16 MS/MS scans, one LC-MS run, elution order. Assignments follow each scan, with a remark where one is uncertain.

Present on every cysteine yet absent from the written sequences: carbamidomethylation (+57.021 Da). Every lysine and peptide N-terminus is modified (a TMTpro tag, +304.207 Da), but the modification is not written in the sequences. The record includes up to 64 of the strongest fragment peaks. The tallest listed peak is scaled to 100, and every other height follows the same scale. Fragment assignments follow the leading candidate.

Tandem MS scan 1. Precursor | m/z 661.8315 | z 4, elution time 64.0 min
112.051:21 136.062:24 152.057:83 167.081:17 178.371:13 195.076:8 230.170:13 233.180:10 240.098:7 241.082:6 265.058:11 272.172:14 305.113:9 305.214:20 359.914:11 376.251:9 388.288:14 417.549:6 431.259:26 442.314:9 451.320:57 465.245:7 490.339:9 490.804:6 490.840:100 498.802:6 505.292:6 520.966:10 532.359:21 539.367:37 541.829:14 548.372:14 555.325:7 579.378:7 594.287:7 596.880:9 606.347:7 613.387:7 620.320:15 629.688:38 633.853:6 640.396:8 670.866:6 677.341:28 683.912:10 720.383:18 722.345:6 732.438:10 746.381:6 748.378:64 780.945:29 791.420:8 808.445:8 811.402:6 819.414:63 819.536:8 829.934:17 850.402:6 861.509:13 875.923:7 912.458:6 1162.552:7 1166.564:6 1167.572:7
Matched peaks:
451.320 → y1 +K
442.314 → y2^2 +K
490.840 → y3^2 +P
376.251 → b1 +A
505.292 → b2 +E
620.320 → b3 +D
677.341 → b4 +G
748.378 → b5 +A
819.414 → b6 +A
532.359 → y4-98^2
596.880 → y5-98^2
640.396 → y6-98^2
683.912 → y7-98^2
732.438 → y8-98^2
720.383 → a5
791.420 → a6
305.214 → whole tag
Rank 1: AEDGAAPS[Phospho]PSSET[Phospho]PKK
Assignment confidence: 98%
Molecular formula: C89[13C]21H183N21[15N]6O42P2
Bond coverage: 9 of 15
Measured neutral mass: 2643.297 Da

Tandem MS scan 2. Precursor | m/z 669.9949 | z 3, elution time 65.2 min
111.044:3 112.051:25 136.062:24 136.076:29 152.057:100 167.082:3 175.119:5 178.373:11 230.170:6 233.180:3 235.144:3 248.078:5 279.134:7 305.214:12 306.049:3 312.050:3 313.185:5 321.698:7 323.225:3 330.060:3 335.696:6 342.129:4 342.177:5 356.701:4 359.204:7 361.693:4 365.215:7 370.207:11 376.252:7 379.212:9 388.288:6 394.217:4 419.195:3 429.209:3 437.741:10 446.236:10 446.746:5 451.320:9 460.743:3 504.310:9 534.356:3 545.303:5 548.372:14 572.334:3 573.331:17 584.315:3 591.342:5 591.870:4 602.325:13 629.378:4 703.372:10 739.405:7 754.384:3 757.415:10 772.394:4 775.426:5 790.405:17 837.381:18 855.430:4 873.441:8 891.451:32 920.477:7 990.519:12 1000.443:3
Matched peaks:
175.119 → y1 +R
359.204 → y3 +PS
446.236 → y4 +S
545.303 → y5 +V
602.325 → y6 +G
703.372 → y7 +T
790.405 → y8 +S
891.451 → y9 +T
990.519 → y10 +V
376.252 → b1 +A
504.310 → b2 +Q
342.177 → y3-17
429.209 → y4-17
584.315 → y6-18
772.394 → y8-18
873.441 → y9-18
573.331 → b3-98
757.415 → b5-98
837.381 → b5-18
920.477 → b6-98
1000.443 → b6-18
136.076 → imm Y
305.214 → whole tag
Rank 1: AQS[Phospho]PSYVTSTGVSPSR
Assignment confidence: 95%
Molecular formula: C76[13C]7H136N21[15N]2O32P
Bond coverage: 11 of 15
Measured neutral mass: 2006.963 Da

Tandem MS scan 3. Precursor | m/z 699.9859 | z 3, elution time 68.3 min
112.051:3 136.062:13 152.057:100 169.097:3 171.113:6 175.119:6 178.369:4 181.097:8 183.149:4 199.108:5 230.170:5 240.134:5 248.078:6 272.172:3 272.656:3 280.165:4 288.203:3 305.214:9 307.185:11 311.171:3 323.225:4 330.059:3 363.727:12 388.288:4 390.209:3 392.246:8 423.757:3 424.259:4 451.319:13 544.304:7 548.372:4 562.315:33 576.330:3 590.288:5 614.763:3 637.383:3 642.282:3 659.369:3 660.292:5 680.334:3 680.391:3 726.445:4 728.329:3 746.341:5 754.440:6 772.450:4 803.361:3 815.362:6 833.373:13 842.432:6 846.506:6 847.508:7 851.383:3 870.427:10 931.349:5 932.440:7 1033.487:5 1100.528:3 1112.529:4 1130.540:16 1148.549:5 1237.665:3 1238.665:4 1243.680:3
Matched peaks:
175.119 → y1 +R
390.209 → y3 +NT
590.288 → y5 +AE
931.349 → y8 +SSS[Phospho]
614.763 → y11^2 +PTV
392.246 → b1 +S
660.292 → b3 +ST[Phospho]
870.427 → b5 +PL
746.341 → y7-98
833.373 → y8-98
932.440 → y9-98
1033.487 → y10-98
1130.540 → y11-98
562.315 → b3-98
642.282 → b3-18
659.369 → b4-98
772.450 → b5-98
1243.680 → b10-98
842.432 → a5
305.214 → whole tag
Rank 1: SST[Phospho]PLPTVSSS[Phospho]AENTR
Assignment confidence: 45%
Also possible: SS[Phospho]TPLPTVSSS[Phospho]AENTR, probability 35%; SST[Phospho]PLPTVSS[Phospho]SAENTR, probability 10%; SS[Phospho]TPLPTVSS[Phospho]SAENTR, probability 5%
Measured neutral mass: 2096.936 Da

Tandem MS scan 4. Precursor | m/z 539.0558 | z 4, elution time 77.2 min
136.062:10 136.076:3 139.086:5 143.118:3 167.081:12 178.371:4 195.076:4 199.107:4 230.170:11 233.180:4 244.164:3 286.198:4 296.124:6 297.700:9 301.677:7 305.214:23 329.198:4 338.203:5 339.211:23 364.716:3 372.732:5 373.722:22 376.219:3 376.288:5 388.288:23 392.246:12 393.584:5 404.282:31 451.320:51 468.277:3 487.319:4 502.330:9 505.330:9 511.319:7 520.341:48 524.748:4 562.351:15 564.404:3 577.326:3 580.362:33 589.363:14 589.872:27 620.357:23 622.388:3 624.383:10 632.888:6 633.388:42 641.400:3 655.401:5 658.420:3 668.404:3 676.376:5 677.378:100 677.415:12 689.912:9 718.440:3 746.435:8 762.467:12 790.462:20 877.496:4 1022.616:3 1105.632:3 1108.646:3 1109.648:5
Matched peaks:
451.320 → y1 +K
580.362 → y2 +E
677.415 → y3 +P
339.211 → y3^2
404.282 → b1 +V
505.330 → b2 +T
620.357 → b3 +D
677.378 → b4 +G
790.462 → b5 +I
877.496 → b6 +S
655.401 → b7^2 +K
562.351 → y2-18
746.435 → y4-98
373.722 → y4-98^2
589.872 → y5-98^2
633.388 → y6-98^2
718.440 → y8-98^2
487.319 → b2-18
689.912 → b8-98^2
376.288 → a1
762.467 → a5
502.330 → internal SK-18
520.341 → internal SK
305.214 → whole tag
Rank 1: VTDGISKS[Phospho]PEK
Assignment confidence: 99%
Molecular formula: C73[13C]21H161N16[15N]6O31P
Bond coverage: 10 of 10
Measured neutral mass: 2152.194 Da

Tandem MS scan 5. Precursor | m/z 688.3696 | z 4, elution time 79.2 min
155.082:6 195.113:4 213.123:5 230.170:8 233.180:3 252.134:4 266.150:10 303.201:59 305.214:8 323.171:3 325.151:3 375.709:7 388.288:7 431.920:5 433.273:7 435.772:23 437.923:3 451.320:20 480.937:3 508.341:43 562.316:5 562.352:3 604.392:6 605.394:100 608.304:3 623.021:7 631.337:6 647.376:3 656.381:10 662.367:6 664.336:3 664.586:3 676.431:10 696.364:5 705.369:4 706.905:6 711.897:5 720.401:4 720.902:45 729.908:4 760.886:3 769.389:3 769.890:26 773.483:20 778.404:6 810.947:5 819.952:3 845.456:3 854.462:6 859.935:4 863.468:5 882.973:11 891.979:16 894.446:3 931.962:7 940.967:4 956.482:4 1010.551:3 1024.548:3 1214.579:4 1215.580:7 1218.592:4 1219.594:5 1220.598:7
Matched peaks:
451.320 → y1 +K
508.341 → y2 +G
605.394 → y3 +P
303.201 → y3^2
676.431 → y4 +A
773.483 → y5 +P
435.772 → y6^2 +P
433.273 → b1 +Q
562.316 → b2 +E
705.369 → b6^2
769.890 → b7^2 +E
940.967 → b11^2
662.367 → y11-18^2
631.337 → b3-98
778.404 → b4-98
656.381 → b6-98^2
696.364 → b6-18^2
720.902 → b7-98^2
760.886 → b7-18^2
819.952 → b9-98^2
859.935 → b9-18^2
863.468 → b10-98^2
891.979 → b11-98^2
931.962 → b11-18^2
1024.548 → b14-98^2
155.082 → internal GP
195.113 → internal PP
252.134 → internal GPP
266.150 → internal PPA
323.171 → internal GPPA
562.352 → internal KE
305.214 → whole tag
Rank 1: QES[Phospho]FTKEPTSGPPAPGK
Assignment confidence: 95%
Molecular formula: C101[13C]21H196N23[15N]6O39P
Bond coverage: 10 of 16
Measured neutral mass: 2749.449 Da

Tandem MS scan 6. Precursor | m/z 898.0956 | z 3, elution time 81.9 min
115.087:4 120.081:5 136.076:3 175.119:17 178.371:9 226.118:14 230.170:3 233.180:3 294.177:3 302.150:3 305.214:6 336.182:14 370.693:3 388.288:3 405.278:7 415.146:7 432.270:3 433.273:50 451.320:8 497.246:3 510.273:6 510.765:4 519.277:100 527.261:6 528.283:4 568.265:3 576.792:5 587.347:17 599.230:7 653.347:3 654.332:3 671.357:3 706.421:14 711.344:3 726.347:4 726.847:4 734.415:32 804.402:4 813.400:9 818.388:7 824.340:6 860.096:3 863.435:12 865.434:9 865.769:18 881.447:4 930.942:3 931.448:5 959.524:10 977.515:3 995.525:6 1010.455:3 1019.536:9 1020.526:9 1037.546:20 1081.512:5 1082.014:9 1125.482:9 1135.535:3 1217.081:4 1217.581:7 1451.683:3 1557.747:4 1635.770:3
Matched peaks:
175.119 → y1 +R
671.357 → y5
336.182 → y5^2
568.265 → y9^2
433.273 → b1 +Q
587.347 → b3 +PG
734.415 → b4 +F
959.524 → b6 +PQ
1557.747 → b12
653.347 → y5-18
654.332 → y5-17
370.693 → y6-98^2
1037.546 → y9-98
519.277 → y9-98^2
576.792 → y10-98^2
1451.683 → y13-98
726.347 → y13-98^2
1635.770 → y15-98
818.388 → y15-98^2
930.942 → y17-98^2
1081.512 → y20-98^2
405.278 → a1
706.421 → a4
865.434 → precursor-98^3
226.118 → internal PQ
302.150 → internal PGF
415.146 → internal PSDD
497.246 → internal PRQD
527.261 → internal PGFPQ
599.230 → internal PSPSDD
120.081 → imm F
305.214 → whole tag
726.847 → y13-98^2+i
865.769 → precursor-98^3+i
931.448 → y17-98^2+i
1082.014 → y20-98^2+i
Rank 1: QPGFPQPSPSDDPSLS[Phospho]PRQDR
Assignment confidence: 95%
Molecular formula: C106[13C]7H176N31[15N]2O41P
Bond coverage: 7 of 20
Measured neutral mass: 2691.265 Da

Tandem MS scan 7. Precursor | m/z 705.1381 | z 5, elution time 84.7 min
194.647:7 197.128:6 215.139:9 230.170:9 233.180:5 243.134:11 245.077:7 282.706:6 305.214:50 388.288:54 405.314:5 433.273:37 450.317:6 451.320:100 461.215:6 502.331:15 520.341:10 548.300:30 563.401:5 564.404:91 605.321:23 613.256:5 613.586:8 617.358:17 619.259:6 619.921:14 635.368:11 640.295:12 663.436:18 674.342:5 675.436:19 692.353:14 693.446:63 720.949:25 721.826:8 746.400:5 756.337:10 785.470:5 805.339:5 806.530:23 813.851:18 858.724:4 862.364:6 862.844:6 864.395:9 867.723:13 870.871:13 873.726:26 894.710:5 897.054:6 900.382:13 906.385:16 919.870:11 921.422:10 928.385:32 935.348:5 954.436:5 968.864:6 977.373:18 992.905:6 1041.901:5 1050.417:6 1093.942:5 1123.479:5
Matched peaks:
451.320 → y1 +K
564.404 → y2 +L
282.706 → y2^2
693.446 → y3 +E
806.530 → y4 +I
619.921 → y5^2 +K
663.436 → y6^2 +S
720.949 → y7^2 +D
785.470 → y8^2 +E
433.273 → b1 +Q
675.436 → y3-18
674.342 → b4-17
215.139 → internal IE-28
243.134 → internal IE
245.077 → internal DE
502.331 → internal SK-18
520.341 → internal SK
617.358 → internal DSK-18
635.368 → internal DSK
305.214 → whole tag
Rank 1: QNGSNDS[Phospho]DRYSDNDEDSKIELK
Assignment confidence: 35%
Also possible: QNGSNDSDRYS[Phospho]DNDEDSKIELK, probability 25%; QNGSNDSDRY[Phospho]SDNDEDSKIELK, probability 15%; QNGS[Phospho]NDSDRYSDNDEDSKIELK, probability 15%
Measured neutral mass: 3520.654 Da

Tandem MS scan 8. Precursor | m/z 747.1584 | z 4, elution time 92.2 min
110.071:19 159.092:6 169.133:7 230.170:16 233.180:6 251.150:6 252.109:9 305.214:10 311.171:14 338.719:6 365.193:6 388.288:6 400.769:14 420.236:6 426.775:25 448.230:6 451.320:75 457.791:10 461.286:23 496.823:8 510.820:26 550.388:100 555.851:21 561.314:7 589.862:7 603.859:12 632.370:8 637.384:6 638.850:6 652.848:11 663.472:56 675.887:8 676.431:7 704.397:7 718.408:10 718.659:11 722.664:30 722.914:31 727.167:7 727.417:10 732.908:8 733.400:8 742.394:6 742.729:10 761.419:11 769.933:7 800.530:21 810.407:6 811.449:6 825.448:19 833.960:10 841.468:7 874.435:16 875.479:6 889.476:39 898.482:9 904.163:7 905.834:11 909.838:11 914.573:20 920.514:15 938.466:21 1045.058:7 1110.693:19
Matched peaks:
451.320 → y1 +K
550.388 → y2 +V
663.472 → y3 +L
800.530 → y4 +H
400.769 → y4^2
914.573 → y5 +N
457.791 → y5^2
1110.693 → y7 +PV
555.851 → y7^2
841.468 → y14^2
561.314 → y14^3
426.775 → b2^2 +KD
652.848 → b5^2 +S[Phospho]VW
810.407 → b10^2
874.435 → b11^2 +Q
938.466 → b12^2 +Q
461.286 → b3-98^2
510.820 → b4-98^2
603.859 → b5-98^2
632.370 → b6-98^2
675.887 → b7-98^2
704.397 → b8-98^2
732.908 → b9-98^2
761.419 → b10-98^2
825.448 → b11-98^2
889.476 → b12-98^2
722.664 → precursor-98^4
251.150 → internal HL
252.109 → internal NH
311.171 → internal PVN
365.193 → internal NHL
448.230 → internal PVNH
110.071 → imm H
159.092 → imm W
305.214 → whole tag
722.914 → precursor-98^4+i
Rank 1: KDS[Phospho]VWGSGGGQQPVNHLVK
Assignment confidence: 99%
Molecular formula: C111[13C]21H213N30[15N]6O39P
Bond coverage: 10 of 18
Measured neutral mass: 2984.604 Da

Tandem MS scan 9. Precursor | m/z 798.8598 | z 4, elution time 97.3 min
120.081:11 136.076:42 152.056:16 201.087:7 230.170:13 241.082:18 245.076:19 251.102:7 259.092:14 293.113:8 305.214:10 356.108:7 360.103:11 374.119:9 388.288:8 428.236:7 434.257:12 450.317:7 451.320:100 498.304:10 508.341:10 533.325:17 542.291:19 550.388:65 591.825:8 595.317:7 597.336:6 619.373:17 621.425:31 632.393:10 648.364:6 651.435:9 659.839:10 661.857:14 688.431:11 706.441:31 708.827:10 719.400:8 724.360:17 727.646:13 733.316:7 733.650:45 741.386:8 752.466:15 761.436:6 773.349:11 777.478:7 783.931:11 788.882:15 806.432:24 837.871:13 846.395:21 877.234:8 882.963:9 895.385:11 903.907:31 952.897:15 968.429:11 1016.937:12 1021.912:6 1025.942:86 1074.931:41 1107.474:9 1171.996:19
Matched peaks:
451.320 → y1 +K
550.388 → y2 +V
621.425 → y3 +A
752.466 → y4 +M
708.827 → b9^2
773.349 → b10^2 +E
837.871 → b11^2 +E
895.385 → b12^2 +D
952.897 → b13^2 +D
1074.931 → b15^2 +ED
595.317 → b8-98^2
659.839 → b9-98^2
724.360 → b10-98^2
788.882 → b11-98^2
846.395 → b12-98^2
903.907 → b13-98^2
968.429 → b14-98^2
1025.942 → b15-98^2
1107.474 → b16-98^2
1171.996 → b17-98^2
241.082 → internal EE-18
245.076 → internal ED
259.092 → internal EE
293.113 → internal YE
356.108 → internal EED-18
360.103 → internal EDD
374.119 → internal EED
136.076 → imm Y
305.214 → whole tag
Rank 1: NRPGYVS[Phospho]EEEEDDEDYEMAVK
Assignment confidence: 99%
Molecular formula: C120[13C]14H205N28[15N]4O53PS
Bond coverage: 10 of 20
Measured neutral mass: 3191.410 Da

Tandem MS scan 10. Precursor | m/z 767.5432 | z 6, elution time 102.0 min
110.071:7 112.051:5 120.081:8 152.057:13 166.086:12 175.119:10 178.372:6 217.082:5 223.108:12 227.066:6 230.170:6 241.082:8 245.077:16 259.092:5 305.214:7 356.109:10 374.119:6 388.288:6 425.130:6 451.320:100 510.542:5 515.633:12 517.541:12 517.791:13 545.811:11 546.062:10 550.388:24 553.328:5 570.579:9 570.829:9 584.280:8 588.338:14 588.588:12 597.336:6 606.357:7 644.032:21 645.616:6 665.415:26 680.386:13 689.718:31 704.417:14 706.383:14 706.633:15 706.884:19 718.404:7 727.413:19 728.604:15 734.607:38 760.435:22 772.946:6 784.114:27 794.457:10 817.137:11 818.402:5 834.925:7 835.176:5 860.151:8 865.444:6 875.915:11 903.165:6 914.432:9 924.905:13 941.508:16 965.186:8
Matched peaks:
451.320 → y1 +K
550.388 → y2 +V
665.415 → y3 +D
794.457 → y4 +E
606.357 → b6^2
704.417 → b8^2 +PV
772.946 → b9^2 +H
515.633 → b9^3
553.328 → b10^3 +I
356.109 → internal EED-18
374.119 → internal EED
110.071 → imm H
305.214 → whole tag
Rank 1: LKCGSGPVHIS[Phospho]GQHLVAVEEDAESEDEDEEDVK
Assignment confidence: 55%
Also possible: LKCGSGPVHISGQHLVAVEEDAES[Phospho]EDEDEEDVK, probability 35%
Measured neutral mass: 4599.216 Da

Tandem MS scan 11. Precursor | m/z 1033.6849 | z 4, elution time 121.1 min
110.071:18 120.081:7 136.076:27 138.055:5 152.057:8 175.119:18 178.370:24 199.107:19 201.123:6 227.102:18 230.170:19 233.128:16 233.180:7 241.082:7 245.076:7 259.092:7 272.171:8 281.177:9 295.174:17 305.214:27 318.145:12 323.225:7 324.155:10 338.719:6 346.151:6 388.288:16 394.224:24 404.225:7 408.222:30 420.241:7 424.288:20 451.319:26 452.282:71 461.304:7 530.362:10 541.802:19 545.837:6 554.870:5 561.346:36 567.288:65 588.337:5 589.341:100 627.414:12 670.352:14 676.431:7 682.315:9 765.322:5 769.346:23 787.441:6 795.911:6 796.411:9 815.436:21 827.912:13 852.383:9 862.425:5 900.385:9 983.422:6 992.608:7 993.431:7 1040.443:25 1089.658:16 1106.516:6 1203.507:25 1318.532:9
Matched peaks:
175.119 → y1 +R
404.225 → y4 +GTA
567.288 → y5 +Y
682.315 → y6 +D
769.346 → y7 +S
900.385 → y8 +M
452.282 → b1 +F
589.341 → b2 +H
295.174 → b2^2
815.436 → b4 +PE
408.222 → b4^2
983.422 → y9-64
1040.443 → y10-64
1203.507 → y11-64
1318.532 → y12-64
424.288 → a1
561.346 → a2
787.441 → a4
199.107 → internal PE-28
227.102 → internal PE
245.076 → internal ED
318.145 → internal PYG
324.155 → internal PEP
110.071 → imm H
120.081 → imm F
136.076 → imm Y
305.214 → whole tag
Rank 1: FHPEPYGLEDDQRS[Phospho]MGYDDLDYGM[Oxidation]MSDYGTAR
Assignment confidence: 25%
Also possible: FHPEPYGLEDDQRSMGYDDLDY[Phospho]GM[Oxidation]MSDYGTAR, probability 20%; FHPEPYGLEDDQRS[Phospho]M[Oxidation]GYDDLDYGMMSDYGTAR, probability 20%; FHPEPYGLEDDQRSMGY[Phospho]DDLDYGM[Oxidation]MSDYGTAR, probability 10%; something unlisted, probability 25%
Measured neutral mass: 4130.710 Da

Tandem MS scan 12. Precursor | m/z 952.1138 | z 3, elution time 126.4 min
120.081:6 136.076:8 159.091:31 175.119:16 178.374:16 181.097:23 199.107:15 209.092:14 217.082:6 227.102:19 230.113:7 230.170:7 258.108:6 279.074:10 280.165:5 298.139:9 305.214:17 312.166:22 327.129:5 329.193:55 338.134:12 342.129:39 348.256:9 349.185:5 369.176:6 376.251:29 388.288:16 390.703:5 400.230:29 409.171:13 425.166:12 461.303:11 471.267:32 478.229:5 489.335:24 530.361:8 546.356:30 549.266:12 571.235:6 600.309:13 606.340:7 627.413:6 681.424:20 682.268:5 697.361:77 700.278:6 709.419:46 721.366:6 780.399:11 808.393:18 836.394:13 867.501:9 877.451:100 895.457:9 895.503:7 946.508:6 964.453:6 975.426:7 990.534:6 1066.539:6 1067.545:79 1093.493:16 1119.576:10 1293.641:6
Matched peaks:
175.119 → y1 +R
329.193 → y3 +PG
400.230 → y4 +A
471.267 → y5 +A
600.309 → y6 +E
697.361 → y7 +P
349.185 → y7^2
975.426 → y9 +PT[Phospho]
376.251 → b1 +A
489.335 → b2 +L
546.356 → b3 +G
709.419 → b4 +Y
895.503 → b5 +W
1067.545 → b7 +GD
1293.641 → b9 +PE
312.166 → y3-17
780.399 → y8-98
390.703 → y8-98^2
877.451 → y9-98
990.534 → y10-98
1119.576 → y11-98
348.256 → a1
681.424 → a4
867.501 → a5
199.107 → internal PE-28
209.092 → internal PE-18
217.082 → internal DT
227.102 → internal PE
230.113 → internal TQ
258.108 → internal QE
279.074 → internal PT[Phospho]
298.139 → internal PEA
342.129 → internal DPE
369.176 → internal PEAA
571.235 → internal PEDTQ
700.278 → internal PEDTQE
136.076 → imm Y
159.091 → imm W
305.214 → whole tag
Rank 1: ALGYWGDPEDTQELPT[Phospho]PEAAPGR
Assignment confidence: 99%
Molecular formula: C117[13C]7H186N29[15N]2O44P
Bond coverage: 14 of 22
Measured neutral mass: 2853.320 Da

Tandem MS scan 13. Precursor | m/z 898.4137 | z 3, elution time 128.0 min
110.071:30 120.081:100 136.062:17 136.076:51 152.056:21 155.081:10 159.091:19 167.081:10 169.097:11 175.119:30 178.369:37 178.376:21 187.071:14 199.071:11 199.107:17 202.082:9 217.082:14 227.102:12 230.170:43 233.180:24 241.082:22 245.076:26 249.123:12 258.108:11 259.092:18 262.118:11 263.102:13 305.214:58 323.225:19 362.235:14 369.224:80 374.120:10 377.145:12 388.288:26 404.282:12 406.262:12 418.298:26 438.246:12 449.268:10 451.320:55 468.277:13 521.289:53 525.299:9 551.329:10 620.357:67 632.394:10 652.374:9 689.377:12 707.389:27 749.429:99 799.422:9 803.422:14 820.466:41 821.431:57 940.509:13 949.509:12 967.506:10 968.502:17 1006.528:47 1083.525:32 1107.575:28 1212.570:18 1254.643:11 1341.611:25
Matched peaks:
175.119 → y1 +R
369.224 → y3 +PP
406.262 → b1 +T
521.289 → b2 +D
620.357 → b3 +V
707.389 → b4 +S
821.431 → b5 +N
968.502 → b6 +F
1083.525 → b7 +D
1212.570 → b8 +E
1341.611 → b9 +E
438.246 → y4-98
551.329 → y5-98
652.374 → y6-98
749.429 → y7-98
820.466 → y8-98
949.509 → y9-98
1006.528 → y10-98
1107.575 → y11-98
1254.643 → y12-98
689.377 → b4-18
803.422 → b5-18
940.509 → a6
169.097 → internal AP
187.071 → internal GE
199.107 → internal PT
202.082 → internal SN
217.082 → internal DE-28
241.082 → internal EE-18
245.076 → internal DE
249.123 → internal FT
258.108 → internal GEA
259.092 → internal EE
262.118 → internal NF
263.102 → internal FD
374.120 → internal DEE
377.145 → internal NFD
120.081 → imm F
305.214 → whole tag
Rank 1: TDVSNFDEEFTGEAPTLS[Phospho]PPR
Assignment confidence: 99%
Molecular formula: C108[13C]7H175N26[15N]2O44P
Bond coverage: 11 of 20
Measured neutral mass: 2692.219 Da

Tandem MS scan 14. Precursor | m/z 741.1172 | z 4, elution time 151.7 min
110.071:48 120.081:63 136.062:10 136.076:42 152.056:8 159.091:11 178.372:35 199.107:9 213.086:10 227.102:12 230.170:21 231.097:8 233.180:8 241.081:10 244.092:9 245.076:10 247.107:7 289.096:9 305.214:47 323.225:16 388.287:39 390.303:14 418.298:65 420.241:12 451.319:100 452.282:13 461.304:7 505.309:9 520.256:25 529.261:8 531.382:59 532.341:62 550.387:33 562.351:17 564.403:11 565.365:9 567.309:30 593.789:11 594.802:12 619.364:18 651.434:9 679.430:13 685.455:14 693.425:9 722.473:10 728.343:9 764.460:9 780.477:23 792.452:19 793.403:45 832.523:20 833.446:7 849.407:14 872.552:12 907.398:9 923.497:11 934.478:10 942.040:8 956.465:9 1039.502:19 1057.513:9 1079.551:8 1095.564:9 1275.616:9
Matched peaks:
451.319 → y1 +K
550.387 → y2 +V
679.430 → y3 +E
780.477 → y4 +T
420.241 → b1 +D
567.309 → b2 +F
793.403 → b4 +PE
956.465 → b5 +Y
1057.513 → b6 +T
1275.616 → b8 +FA
1039.502 → b6-18
120.081 → imm F
136.076 → imm Y
305.214 → whole tag
Rank 1: DFPEYTFAIADEEDYATEVK
Assignment confidence: 99%
Molecular formula: C123[13C]14H199N23[15N]4O45
Bond coverage: 10 of 19
Measured neutral mass: 2960.440 Da

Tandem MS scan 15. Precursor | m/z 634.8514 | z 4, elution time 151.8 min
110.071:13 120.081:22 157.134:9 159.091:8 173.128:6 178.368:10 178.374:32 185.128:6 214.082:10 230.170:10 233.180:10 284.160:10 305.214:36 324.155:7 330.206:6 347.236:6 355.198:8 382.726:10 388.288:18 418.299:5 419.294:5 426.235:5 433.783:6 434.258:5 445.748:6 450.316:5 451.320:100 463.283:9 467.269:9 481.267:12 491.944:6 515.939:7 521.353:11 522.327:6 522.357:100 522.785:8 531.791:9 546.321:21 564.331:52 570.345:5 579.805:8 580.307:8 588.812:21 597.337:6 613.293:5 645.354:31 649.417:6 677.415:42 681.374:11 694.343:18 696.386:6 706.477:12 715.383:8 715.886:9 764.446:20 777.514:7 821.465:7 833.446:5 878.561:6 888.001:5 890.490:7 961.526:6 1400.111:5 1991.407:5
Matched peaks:
451.320 → y1 +K
522.357 → y2 +A
706.477 → y4 +AL
777.514 → y5 +A
878.561 → y6 +T
463.283 → b2 +SA
564.331 → b3 +T
677.415 → b4 +I
764.446 → b5 +S
821.465 → b6 +G
546.321 → b3-18
890.490 → b7-98
961.526 → b8-98
649.417 → a4
157.134 → internal LA-28
185.128 → internal LA
305.214 → whole tag
Rank 1: SATISGS[Phospho]ATNLASLTAALAK
Assignment confidence: 99%
Molecular formula: C94[13C]14H189N24[15N]4O38P
Bond coverage: 10 of 19
Measured neutral mass: 2535.376 Da

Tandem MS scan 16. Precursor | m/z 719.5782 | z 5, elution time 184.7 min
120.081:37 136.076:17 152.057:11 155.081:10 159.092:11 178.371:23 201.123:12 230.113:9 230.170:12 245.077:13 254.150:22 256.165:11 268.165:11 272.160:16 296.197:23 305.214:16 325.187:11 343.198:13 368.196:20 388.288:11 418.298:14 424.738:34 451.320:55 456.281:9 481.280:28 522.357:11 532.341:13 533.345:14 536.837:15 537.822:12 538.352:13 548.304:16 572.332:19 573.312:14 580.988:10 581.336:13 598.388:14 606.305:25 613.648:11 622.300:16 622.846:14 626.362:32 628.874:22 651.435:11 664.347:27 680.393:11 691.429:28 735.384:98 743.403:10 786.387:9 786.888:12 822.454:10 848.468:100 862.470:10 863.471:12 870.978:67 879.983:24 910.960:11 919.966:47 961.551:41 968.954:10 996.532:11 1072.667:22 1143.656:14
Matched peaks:
626.362 → y6
968.954 → y18^2
664.347 → b3 +TEE
735.384 → b4 +A
848.468 → b5 +I
961.551 → b6 +L
863.471 → y9-98
622.300 → y12-98^2
786.387 → y15-98^2
919.966 → y18-98^2
1143.656 → b8-18
254.150 → internal SLA-18
256.165 → internal LAA
268.165 → internal PGL
272.160 → internal SLA
325.187 → internal LTQ-18
343.198 → internal LTQ
305.214 → whole tag
786.888 → y15-98^2+i
Rank 1: TEEAILISLAALQPGLTQVGS[Phospho]RPAS[Phospho]PLSGPR
Assignment confidence: 85%
Also possible: something unlisted, probability 15%
Molecular formula: C145[13C]7H260N40[15N]2O53P2
Bond coverage: 6 of 30
Measured neutral mass: 3592.855 Da

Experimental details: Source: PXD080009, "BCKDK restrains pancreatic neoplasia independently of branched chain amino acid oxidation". Sample: Mus musculus. Sample details: material: pancreas tissue; extract: phosphopeptide enrichment (Fe-NTA). Enzyme: trypsin. Spectra were acquired by HCD fragmentation; the instrument was Orbitrap Fusion Lumos.